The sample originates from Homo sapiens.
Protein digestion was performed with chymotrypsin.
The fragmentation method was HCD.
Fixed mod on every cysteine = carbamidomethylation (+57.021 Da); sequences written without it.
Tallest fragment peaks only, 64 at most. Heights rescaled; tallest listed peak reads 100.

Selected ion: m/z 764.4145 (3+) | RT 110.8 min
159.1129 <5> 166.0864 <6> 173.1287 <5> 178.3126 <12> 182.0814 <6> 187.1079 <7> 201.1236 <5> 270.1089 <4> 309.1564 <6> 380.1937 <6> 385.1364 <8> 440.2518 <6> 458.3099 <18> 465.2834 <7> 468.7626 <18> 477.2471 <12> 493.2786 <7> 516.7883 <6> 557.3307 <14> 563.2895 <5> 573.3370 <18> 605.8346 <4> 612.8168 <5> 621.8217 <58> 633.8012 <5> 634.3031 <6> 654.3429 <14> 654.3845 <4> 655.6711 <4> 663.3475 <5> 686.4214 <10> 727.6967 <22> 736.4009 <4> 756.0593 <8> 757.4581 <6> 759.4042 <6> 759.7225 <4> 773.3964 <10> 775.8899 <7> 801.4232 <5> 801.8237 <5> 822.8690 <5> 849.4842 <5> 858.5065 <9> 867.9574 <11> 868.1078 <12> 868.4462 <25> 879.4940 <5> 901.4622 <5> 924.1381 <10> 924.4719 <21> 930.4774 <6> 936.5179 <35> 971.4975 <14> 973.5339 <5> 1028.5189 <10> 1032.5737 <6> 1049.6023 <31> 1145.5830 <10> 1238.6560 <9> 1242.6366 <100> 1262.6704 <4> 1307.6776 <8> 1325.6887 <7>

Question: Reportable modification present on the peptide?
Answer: Yes, this peptide carries deamidation on N18.

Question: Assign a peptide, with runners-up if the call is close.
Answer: {"SLKVEPPQGIPGDDTALN(+0.98)GIRL": "almost certain"}

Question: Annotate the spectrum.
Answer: 173.13 [a2], 201.12 [b2], 270.11 [int PGD], 380.19 [int PPQG], 385.14 [int PGDD], 440.25 [b8++], 458.31 [y4], 468.76 [b9++], 493.28 [int PPQGI], 516.79 [b10-NH3++], 557.33 [b5], 573.34 [y5], 612.82 [y12-H2O++], 621.82 [y12++], 654.38 [b6], 686.42 [y6], 757.46 [y7], 858.51 [y8], 867.96 [y17++], 879.49 [b8], 936.52 [b9], 973.53 [y9], 1032.57 [b10-NH3], 1049.60 [b10], 1145.58 [y11], 1242.64 [y12]

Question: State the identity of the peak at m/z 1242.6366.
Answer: The ion y12 accounts for m/z 1242.6366: the last 12 residues (PGDDTALNGIRL), charge 1+.

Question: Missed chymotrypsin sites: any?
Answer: Missed cleavage count: 2; located after L2 and L17.

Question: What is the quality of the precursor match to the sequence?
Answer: Error in ppm: +2.1 (calculated m/z 764.4129).

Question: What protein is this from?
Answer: Vitelline membrane outer layer protein 1 homolog (VMO1, Q7Z5L0), residues 63 to 84.